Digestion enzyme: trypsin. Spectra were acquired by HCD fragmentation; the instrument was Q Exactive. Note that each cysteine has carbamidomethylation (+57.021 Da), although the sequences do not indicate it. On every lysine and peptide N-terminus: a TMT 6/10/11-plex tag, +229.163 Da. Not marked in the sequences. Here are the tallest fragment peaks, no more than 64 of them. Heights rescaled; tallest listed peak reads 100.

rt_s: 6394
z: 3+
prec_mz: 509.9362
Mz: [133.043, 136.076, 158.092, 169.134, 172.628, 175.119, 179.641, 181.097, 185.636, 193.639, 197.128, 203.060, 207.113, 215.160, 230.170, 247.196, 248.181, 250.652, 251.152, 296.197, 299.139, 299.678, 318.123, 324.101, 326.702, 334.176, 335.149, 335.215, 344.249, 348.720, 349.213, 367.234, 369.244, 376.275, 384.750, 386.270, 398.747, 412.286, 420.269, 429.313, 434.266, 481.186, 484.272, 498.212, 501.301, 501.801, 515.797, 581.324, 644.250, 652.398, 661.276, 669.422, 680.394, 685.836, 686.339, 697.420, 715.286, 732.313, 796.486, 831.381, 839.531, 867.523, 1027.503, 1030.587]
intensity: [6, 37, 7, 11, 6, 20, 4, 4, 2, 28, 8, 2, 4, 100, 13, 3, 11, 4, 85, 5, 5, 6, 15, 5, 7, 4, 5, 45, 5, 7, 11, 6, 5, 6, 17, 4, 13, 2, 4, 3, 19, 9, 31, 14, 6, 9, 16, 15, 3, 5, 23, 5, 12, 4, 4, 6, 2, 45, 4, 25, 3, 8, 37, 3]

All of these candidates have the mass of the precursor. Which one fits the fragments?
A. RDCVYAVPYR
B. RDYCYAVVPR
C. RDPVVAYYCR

(C)

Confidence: 0.99
Marked peaks:
133.043 imm. C(cam)
136.076 imm. Y
158.092 y1-17
169.134 internal-PV-28
175.119 y1
193.639 b1^2
197.128 internal-PV
230.170 cleaved tag
251.152 b2^2
296.197 internal-PVV
299.678 b3^2
318.123 y2-17
324.101 internal-YC
334.176 internal-VAY
335.149 y2
349.213 b4^2
367.234 internal-PVVA
386.270 b1
398.747 b5^2
434.266 b6^2
481.186 y3-17
484.272 b2-17
498.212 y3
501.301 b2
515.797 b7^2
581.324 b3-17
644.250 y4-17
661.276 y4
669.422 a4
680.394 b4-17
697.420 b4
715.286 y5-17
732.313 y5
796.486 b5
831.381 y6
839.531 a6
867.523 b6
1027.503 y8
1030.587 b7